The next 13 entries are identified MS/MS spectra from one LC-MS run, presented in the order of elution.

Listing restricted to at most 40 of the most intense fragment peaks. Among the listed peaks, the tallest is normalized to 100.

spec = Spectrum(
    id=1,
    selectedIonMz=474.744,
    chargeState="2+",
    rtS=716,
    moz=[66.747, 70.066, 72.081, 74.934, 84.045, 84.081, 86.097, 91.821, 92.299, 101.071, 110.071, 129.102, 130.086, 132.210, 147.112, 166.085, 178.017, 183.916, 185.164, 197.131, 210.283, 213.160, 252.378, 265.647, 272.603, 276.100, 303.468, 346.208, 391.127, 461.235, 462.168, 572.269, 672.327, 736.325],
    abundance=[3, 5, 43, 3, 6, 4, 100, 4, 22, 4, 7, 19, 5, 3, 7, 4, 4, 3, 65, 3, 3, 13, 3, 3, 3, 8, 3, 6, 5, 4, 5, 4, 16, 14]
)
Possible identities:
- LVM[Oxidation]QDAQK - very strong
Molecular formula: C39H69N11O14S; Theoretical neutral mass: 947.4746 Da
Marked peaks: 147.112 is y1 +K, 346.208 is y3 +AQ, 461.235 is y4 +D, 736.325 is y6 +M[Oxidation]Q, 213.160 is b2 +LV, 129.102 is y1-H2O, 130.086 is y1-NH3, 572.269 is y5-NH3, 672.327 is y6-CH4SO, 185.164 is a2, 276.100 is internal M[Oxidation]Q, 391.127 is internal M[Oxidation]QD, 462.168 is internal M[Oxidation]QDA, 72.081 is immonium V, 84.045 is immonium Q-NH3, 84.081 is immonium K-NH3, 86.097 is immonium L/I, 101.071 is immonium Q

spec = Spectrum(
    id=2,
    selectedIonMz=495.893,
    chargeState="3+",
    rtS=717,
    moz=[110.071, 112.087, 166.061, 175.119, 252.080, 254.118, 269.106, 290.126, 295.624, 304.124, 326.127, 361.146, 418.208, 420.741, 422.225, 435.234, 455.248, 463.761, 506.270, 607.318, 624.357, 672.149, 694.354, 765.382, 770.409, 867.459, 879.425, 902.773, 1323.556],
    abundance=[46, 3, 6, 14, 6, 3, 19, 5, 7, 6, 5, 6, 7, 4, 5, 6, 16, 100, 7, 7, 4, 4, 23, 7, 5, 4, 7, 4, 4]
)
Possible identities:
- MHGGSHNASTAPYR - very strong
Molecular formula: C61H92N22O20S; Theoretical neutral mass: 1484.6579 Da
Marked peaks: 175.119 is y1 +R, 435.234 is y3 +PY, 506.270 is y4 +A, 607.318 is y5 +T, 694.354 is y6 +S, 765.382 is y7 +A, 879.425 is y8 +N, 269.106 is b2 +MH, 326.127 is b3 +G, 304.124 is b6 2+ +GSH, 361.146 is b7 2+ +N, 418.208 is y3-NH3, 110.071 is immonium H, 112.087 is immonium R-NH3

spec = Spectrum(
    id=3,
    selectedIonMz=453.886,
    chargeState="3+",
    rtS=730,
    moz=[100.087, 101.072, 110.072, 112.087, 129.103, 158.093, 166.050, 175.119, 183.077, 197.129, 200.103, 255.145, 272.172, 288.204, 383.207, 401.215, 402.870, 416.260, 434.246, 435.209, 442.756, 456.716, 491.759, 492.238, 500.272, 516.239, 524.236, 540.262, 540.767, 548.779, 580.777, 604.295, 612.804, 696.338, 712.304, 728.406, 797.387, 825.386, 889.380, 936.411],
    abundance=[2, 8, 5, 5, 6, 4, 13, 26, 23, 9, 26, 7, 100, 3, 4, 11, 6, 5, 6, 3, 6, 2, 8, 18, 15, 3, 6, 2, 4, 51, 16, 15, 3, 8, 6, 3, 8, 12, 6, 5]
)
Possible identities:
- AQLNNM[Oxidation]RDEPR - very strong
Molecular formula: C53H90N20O20S; Theoretical neutral mass: 1358.6361 Da
Marked peaks: 175.119 is y1 +R, 272.172 is y2 +P, 401.215 is y3 +E, 516.239 is y4 +D, 524.236 is y8 2+, 580.777 is y9 2+ +L, 200.103 is b2 +AQ, 158.093 is y1-NH3, 255.145 is y2-NH3, 383.207 is y3-H2O, 492.238 is y8-CH4SO 2+, 548.779 is y9-CH4SO 2+, 183.077 is b2-NH3, 101.072 is immonium Q, 112.087 is immonium R-NH3

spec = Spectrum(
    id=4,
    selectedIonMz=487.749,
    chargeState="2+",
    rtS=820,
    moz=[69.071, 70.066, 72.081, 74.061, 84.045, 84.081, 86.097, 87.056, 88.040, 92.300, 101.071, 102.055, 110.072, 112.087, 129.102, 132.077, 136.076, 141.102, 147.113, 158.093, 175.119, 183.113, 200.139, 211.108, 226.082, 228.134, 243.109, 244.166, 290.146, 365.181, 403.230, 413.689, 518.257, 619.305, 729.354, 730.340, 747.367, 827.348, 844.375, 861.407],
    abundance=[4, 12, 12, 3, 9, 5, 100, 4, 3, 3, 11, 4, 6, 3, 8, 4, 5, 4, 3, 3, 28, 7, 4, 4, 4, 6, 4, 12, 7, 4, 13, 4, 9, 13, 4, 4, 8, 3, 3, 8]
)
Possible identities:
- INQTDIDR - very strong
Molecular formula: C39H67N13O16; Theoretical neutral mass: 973.4829 Da
Marked peaks: 175.119 is y1 +R, 290.146 is y2 +D, 403.230 is y3 +I, 518.257 is y4 +D, 619.305 is y5 +T, 747.367 is y6 +Q, 861.407 is y7 +N, 228.134 is b2 +IN, 158.093 is y1-NH3, 729.354 is y6-H2O, 730.340 is y6-NH3, 365.181 is y6-H2O 2+, 844.375 is y7-NH3, 211.108 is b2-NH3, 200.139 is a2, 243.109 is internal NQ, 74.061 is immonium T, 84.045 is immonium Q-NH3, 86.097 is immonium L/I, 87.056 is immonium N, 88.040 is immonium D, 101.071 is immonium Q, 112.087 is immonium R-NH3

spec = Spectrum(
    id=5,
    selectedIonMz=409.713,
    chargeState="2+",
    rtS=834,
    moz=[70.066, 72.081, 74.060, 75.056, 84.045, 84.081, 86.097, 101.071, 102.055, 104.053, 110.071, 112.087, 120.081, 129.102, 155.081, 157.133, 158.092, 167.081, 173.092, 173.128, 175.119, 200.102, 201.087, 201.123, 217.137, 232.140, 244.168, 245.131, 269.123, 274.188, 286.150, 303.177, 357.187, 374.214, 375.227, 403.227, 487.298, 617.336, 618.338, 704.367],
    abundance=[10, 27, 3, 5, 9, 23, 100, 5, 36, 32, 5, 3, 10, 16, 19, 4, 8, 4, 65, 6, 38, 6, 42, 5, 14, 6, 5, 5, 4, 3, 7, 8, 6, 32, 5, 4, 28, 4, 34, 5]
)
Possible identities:
- AEMLAQR - very strong
Molecular formula: C33H59N11O11S; Theoretical neutral mass: 817.4116 Da
Marked peaks: 175.119 is y1 +R, 303.177 is y2 +Q, 374.214 is y3 +A, 487.298 is y4 +L, 618.338 is y5 +M, 201.087 is b2 +AE, 158.092 is y1-NH3, 286.150 is y2-NH3, 357.187 is y3-NH3, 173.092 is a2, 200.102 is internal AQ, 217.137 is internal ML-CO, 245.131 is internal ML, 84.045 is immonium E-H2O, 86.097 is immonium L/I, 101.071 is immonium Q, 102.055 is immonium E, 104.053 is immonium M, 112.087 is immonium R-NH3

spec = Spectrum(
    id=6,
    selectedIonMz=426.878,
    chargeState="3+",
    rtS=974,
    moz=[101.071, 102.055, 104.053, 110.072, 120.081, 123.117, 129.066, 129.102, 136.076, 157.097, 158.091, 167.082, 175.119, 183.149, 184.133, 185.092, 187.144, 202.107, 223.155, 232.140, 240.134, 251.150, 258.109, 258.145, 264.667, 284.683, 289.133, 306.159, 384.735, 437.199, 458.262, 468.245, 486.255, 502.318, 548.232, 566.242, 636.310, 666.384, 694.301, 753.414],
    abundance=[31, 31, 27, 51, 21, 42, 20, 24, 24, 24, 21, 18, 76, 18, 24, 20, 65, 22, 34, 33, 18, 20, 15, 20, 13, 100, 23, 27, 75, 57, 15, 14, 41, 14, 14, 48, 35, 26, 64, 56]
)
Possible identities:
- KEEVVGAEMMR - very strong
Molecular formula: C52H91N15O18S2; Theoretical neutral mass: 1277.6108 Da
Marked peaks: 175.119 is y1 +R, 306.159 is y2 +M, 437.199 is y3 +M, 566.242 is y4 +E, 694.301 is y6 +GA, 258.145 is b2 +KE, 486.255 is b4 +EV, 158.091 is y1-NH3, 289.133 is y2-NH3, 548.232 is y4-H2O, 240.134 is b2-H2O, 185.092 is b3-H2O 2+, 468.245 is b4-H2O, 458.262 is a4, 258.109 is internal GAE, 102.055 is immonium E, 104.053 is immonium M

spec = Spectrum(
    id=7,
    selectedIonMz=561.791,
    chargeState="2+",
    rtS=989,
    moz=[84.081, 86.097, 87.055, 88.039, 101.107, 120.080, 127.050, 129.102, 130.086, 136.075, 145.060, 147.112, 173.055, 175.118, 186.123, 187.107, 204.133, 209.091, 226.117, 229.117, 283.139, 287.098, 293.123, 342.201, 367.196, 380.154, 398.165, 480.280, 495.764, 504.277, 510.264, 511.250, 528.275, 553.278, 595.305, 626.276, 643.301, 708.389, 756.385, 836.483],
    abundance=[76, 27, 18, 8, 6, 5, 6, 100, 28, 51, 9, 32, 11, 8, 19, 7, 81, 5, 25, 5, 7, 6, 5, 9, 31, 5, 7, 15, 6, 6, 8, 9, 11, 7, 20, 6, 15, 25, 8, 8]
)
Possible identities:
- DGNKLDLYGK - very strong
Molecular formula: C49H79N13O17; Theoretical neutral mass: 1121.5717 Da
Marked peaks: 147.112 is y1 +K, 204.133 is y2 +G, 367.196 is y3 +Y, 480.280 is y4 +L, 595.305 is y5 +D, 708.389 is y6 +L, 836.483 is y7 +K, 504.277 is y9 2+ +GN, 173.055 is b2 +DG, 287.098 is b3 +N, 528.275 is b5 +KL, 643.301 is b6 +D, 756.385 is b7 +L, 129.102 is y1-H2O, 130.086 is y1-NH3, 186.123 is y2-H2O, 187.107 is y2-NH3, 495.764 is y9-NH3 2+, 398.165 is b4-NH3, 510.264 is b5-H2O, 511.250 is b5-NH3, 626.276 is b6-NH3, 88.039 is a1, 145.060 is a2, 553.278 is parent-NH3 2+, 229.117 is internal LD, 342.201 is internal LDL, 84.081 is immonium K-NH3, 86.097 is immonium L/I, 87.055 is immonium N, 101.107 is immonium K, 136.075 is immonium Y

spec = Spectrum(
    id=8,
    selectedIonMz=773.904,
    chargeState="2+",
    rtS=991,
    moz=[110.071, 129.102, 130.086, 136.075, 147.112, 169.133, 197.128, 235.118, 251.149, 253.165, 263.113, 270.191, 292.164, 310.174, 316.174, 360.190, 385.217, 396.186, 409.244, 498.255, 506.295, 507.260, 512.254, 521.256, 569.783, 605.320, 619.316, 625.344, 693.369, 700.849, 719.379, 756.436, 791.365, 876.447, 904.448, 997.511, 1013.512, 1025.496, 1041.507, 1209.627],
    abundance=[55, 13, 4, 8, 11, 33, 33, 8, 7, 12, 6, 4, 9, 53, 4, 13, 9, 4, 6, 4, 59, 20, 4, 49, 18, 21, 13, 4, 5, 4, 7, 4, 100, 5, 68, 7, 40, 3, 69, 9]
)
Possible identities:
- LRDQYDLHPVYK - very strong
Molecular formula: C71H107N19O20; Theoretical neutral mass: 1545.7940 Da
Marked peaks: 147.112 is y1 +K, 310.174 is y2 +Y, 409.244 is y3 +V, 506.295 is y4 +P, 756.436 is y6 +LH, 270.191 is b2 +LR, 385.217 is b3 +D, 791.365 is b6 +QYD, 396.186 is b6 2+, 904.448 is b7 +L, 1041.507 is b8 +H, 521.256 is b8 2+, 569.783 is b9 2+ +P, 619.316 is b10 2+ +V, 700.849 is b11 2+ +Y, 129.102 is y1-H2O, 130.086 is y1-NH3, 292.164 is y2-H2O, 253.165 is b2-NH3, 512.254 is b8-H2O 2+, 1013.512 is a8, 169.133 is internal PV-CO, 197.128 is internal PV, 235.118 is internal HP, 251.149 is internal LH, 360.190 is internal PVY, 110.071 is immonium H, 136.075 is immonium Y

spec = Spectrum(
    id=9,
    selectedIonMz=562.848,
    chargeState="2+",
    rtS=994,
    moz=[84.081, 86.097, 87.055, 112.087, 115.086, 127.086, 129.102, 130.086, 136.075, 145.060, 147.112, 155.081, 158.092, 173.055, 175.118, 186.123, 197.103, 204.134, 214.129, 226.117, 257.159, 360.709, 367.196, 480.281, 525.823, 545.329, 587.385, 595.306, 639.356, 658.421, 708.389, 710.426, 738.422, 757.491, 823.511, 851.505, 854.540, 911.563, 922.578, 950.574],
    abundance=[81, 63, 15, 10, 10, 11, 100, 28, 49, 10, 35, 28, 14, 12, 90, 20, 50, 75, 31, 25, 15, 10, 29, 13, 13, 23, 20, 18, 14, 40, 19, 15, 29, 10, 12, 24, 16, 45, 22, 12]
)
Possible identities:
- GRGPVATVLVR - very strong
Molecular formula: C49H89N17O13; Theoretical neutral mass: 1123.6826 Da
Marked peaks: 175.118 is y1 +R, 587.385 is y5, 658.421 is y6 +A, 757.491 is y7 +V, 854.540 is y8 +P, 911.563 is y9 +G, 214.129 is b2 +GR, 639.356 is b7, 738.422 is b8 +V, 851.505 is b9 +L, 950.574 is b10 +V, 158.092 is y1-NH3, 257.159 is y2-NH3, 525.823 is y10-NH3 2+, 197.103 is b2-NH3, 360.709 is b8-H2O 2+, 710.426 is a8, 823.511 is a9, 922.578 is a10, 127.086 is internal GP-CO, 155.081 is internal GP, 86.097 is immonium L/I, 112.087 is immonium R-NH3
Apparently also in the isolation window: DGNKLDLYGK [z=2] - 147.112 is y1, 173.055 is b2, 204.134 is y2, 367.196 is y3, 480.281 is y4, 595.306 is y5, 708.389 is y6

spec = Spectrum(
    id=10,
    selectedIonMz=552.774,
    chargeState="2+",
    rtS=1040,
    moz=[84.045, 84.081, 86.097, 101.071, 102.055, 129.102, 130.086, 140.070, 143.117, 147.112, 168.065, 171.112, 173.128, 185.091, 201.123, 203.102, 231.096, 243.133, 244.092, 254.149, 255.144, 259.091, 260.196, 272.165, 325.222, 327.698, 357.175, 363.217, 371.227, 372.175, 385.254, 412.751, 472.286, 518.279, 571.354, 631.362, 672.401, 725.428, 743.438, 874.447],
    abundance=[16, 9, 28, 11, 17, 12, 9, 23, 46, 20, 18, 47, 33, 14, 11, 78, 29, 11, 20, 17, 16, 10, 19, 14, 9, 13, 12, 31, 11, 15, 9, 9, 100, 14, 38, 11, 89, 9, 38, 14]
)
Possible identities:
- TENELEEIK - very strong
Molecular formula: C46H77N11O20; Theoretical neutral mass: 1103.5346 Da
Marked peaks: 147.112 is y1 +K, 260.196 is y2 +I, 518.279 is y4 +EE, 631.362 is y5 +L, 874.447 is y7 +NE, 231.096 is b2 +TE, 129.102 is y1-H2O, 130.086 is y1-NH3, 371.227 is y3-H2O, 203.102 is a2, 357.175 is internal NEL, 372.175 is internal ELE, 84.045 is immonium E-H2O, 84.081 is immonium K-NH3, 86.097 is immonium L/I, 102.055 is immonium E

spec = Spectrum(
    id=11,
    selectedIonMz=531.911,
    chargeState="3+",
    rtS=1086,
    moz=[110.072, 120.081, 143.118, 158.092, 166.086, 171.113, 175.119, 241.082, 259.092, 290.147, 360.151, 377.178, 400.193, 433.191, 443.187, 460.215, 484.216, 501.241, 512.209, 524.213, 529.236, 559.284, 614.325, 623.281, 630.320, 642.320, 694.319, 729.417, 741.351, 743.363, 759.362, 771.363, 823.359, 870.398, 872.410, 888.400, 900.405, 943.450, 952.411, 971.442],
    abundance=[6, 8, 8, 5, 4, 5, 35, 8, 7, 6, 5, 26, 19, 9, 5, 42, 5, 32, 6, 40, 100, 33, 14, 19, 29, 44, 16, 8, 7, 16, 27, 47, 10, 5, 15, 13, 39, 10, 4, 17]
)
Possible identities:
- RENELEEAVM[Oxidation]SDR - very strong
Molecular formula: C62H104N20O27S; Theoretical neutral mass: 1592.7100 Da
Marked peaks: 175.119 is y1 +R, 290.147 is y2 +D, 377.178 is y3 +S, 524.213 is y4 +M[Oxidation], 623.281 is y5 +V, 694.319 is y6 +A, 823.359 is y7 +E, 952.411 is y8 +E, 400.193 is b3 +REN, 529.236 is b4 +E, 642.320 is b5 +L, 771.363 is b6 +E, 900.405 is b7 +E, 971.442 is b8 +A, 158.092 is y1-NH3, 360.151 is y3-NH3, 460.215 is y4-CH4SO, 559.284 is y5-CH4SO, 630.320 is y6-CH4SO, 759.362 is y7-CH4SO, 888.400 is y8-CH4SO, 512.209 is b4-NH3, 501.241 is a4, 614.325 is a5, 743.363 is a6, 872.410 is a7, 943.450 is a8, 143.118 is internal AV-CO, 171.113 is internal AV, 241.082 is internal EE-H2O, 259.092 is internal EE

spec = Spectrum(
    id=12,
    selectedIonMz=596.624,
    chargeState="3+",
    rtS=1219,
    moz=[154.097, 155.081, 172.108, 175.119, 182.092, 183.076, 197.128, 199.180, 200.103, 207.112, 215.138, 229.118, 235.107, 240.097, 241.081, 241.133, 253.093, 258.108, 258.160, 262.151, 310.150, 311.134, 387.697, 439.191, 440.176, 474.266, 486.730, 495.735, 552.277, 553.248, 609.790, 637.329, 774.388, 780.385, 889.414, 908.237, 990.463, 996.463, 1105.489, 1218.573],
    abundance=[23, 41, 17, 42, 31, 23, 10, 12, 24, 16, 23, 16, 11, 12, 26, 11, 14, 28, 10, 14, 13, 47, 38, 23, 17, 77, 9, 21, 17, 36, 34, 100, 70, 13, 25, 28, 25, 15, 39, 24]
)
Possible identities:
- QAQEILDTDHYGLER - very strong
Molecular formula: C76H118N22O28; Theoretical neutral mass: 1786.8486 Da
Marked peaks: 175.119 is y1 +R, 474.266 is y4 +GLE, 637.329 is y5 +Y, 774.388 is y6 +H, 387.697 is y6 2+, 889.414 is y7 +D, 990.463 is y8 +T, 495.735 is y8 2+, 1105.489 is y9 +D, 553.248 is y9 2+, 1218.573 is y10 +L, 609.790 is y10 2+, 200.103 is b2 +QA, 486.730 is y8-H2O 2+, 182.092 is b2-H2O, 183.076 is b2-NH3, 310.150 is b3-H2O, 311.134 is b3-NH3, 439.191 is b4-H2O, 440.176 is b4-NH3, 552.277 is b5-H2O, 780.385 is b7-H2O, 996.463 is b9-H2O, 172.108 is a2, 229.118 is internal LD, 240.097 is internal QE-H2O, 253.093 is internal DH, 258.108 is internal QE

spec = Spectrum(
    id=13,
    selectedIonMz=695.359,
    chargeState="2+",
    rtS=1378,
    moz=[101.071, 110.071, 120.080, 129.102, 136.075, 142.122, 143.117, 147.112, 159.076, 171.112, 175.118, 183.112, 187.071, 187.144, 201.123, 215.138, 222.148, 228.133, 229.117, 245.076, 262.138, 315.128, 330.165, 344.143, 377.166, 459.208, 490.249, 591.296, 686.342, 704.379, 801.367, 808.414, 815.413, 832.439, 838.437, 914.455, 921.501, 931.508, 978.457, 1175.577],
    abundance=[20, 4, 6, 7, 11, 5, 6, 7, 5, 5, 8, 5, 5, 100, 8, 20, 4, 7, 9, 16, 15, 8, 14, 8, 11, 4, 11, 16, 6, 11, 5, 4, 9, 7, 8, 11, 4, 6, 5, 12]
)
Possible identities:
- TLDEVQLTLDDK - very strong
Molecular formula: C59H100N14O24; Theoretical neutral mass: 1388.7035 Da
Marked peaks: 147.112 is y1 +K, 262.138 is y2 +D, 377.166 is y3 +D, 490.249 is y4 +L, 591.296 is y5 +T, 704.379 is y6 +L, 832.439 is y7 +Q, 931.508 is y8 +V, 1175.577 is y10 +DE, 215.138 is b2 +TL, 330.165 is b3 +D, 459.208 is b4 +E, 129.102 is y1-H2O, 815.413 is y7-NH3, 187.144 is a2, 201.123 is internal LD-CO, 228.133 is internal VQ, 229.117 is internal LD, 245.076 is internal DE, 344.143 is internal DEV, 101.071 is immonium Q

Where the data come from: The digesting enzyme was trypsin. The technique used to fragment the peptides was HCD.